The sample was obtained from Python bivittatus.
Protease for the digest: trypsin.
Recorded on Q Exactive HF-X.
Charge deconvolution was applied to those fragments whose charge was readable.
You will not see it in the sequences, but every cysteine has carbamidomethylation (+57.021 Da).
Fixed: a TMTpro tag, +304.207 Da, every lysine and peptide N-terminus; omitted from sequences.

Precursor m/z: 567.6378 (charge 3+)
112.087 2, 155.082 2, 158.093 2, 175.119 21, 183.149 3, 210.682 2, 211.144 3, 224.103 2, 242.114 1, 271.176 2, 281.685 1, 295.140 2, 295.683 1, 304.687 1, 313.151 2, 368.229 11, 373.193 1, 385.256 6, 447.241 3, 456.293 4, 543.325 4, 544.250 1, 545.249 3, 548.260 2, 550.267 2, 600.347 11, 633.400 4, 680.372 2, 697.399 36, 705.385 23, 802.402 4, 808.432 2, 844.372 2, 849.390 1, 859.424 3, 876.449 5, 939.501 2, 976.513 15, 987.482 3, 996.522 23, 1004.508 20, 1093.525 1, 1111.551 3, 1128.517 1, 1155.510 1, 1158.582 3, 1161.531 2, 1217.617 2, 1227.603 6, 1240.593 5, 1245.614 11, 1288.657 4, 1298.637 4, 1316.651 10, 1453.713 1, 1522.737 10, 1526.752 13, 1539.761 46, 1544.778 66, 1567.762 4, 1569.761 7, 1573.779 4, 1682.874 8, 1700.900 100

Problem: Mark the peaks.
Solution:
ion	m/z
y1 +R	175.119
y3 +PL	385.256
y4 +A	456.293
y5 +S	543.325
y6 +G	600.347
y7 +P	697.399
y10 +GGQ	939.501
y11 +G	996.522
y12 +D	1111.551
y13 +E	1240.593
b2^2 +RE	295.683
b3 +D	705.385
b6 +GGG	876.449
b7 +Q	1004.508
b9 +PG	1158.582
b10 +S	1245.614
b11 +A	1316.651
y1-17	158.093
y2-17	271.176
y3-17	368.229
y7-17	680.372
y8-17	808.432
b4-17^2	373.193
b5-17	802.402
b6-17	859.424
b7-17	987.482
b10-18	1227.603
b11-18	1298.637
a7	976.513
a10	1217.617
a11	1288.657
precursor	1700.900
internal PG	155.082
internal PL-28	183.149
internal PL	211.144
internal PGS-18	224.103
internal PGS	242.114
internal PGSA	313.151
immonium R-17	112.087

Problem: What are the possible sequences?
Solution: REDGGGQPGSAPLR (prob. 0.99)

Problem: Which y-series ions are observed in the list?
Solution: y1, y3, y4, y5, y6, y7, y10, y11, y12 and y13.

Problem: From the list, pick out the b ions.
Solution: b2, b3, b6, b7, b9, b10 and b11.

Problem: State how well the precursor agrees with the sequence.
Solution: That is an error of -0.6 ppm, since the calculated m/z is 567.6382.

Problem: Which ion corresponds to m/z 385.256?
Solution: The signal at m/z 385.256 is annotated y3: the last 3 residues (PLR), charge 1+.